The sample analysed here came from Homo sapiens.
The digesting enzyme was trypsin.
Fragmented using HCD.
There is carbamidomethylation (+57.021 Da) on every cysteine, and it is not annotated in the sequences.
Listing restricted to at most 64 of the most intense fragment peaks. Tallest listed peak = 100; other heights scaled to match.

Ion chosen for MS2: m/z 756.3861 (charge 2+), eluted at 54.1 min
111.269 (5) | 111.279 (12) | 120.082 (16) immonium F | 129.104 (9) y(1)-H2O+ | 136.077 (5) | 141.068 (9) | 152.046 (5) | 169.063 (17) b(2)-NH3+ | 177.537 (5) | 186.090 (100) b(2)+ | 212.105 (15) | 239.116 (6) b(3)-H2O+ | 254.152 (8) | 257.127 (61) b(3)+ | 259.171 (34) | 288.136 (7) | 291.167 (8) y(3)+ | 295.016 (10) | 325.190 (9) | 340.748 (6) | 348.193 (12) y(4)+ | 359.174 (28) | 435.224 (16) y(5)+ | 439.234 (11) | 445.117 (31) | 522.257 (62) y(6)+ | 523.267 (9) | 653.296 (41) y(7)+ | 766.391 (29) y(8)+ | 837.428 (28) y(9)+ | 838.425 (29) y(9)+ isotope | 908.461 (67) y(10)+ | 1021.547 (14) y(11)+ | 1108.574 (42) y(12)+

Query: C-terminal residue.
Lysine (K)

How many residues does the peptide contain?
It has 16 residues.

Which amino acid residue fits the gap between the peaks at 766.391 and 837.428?
The match is alanine (A): gap 71.037, residue mass 71.037.

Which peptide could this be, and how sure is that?
ANAFSIAALMSSGGSK, probability 0.99

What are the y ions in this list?
y3, y4, y5, y6, y7, y8, y9, y10, y11 and y12.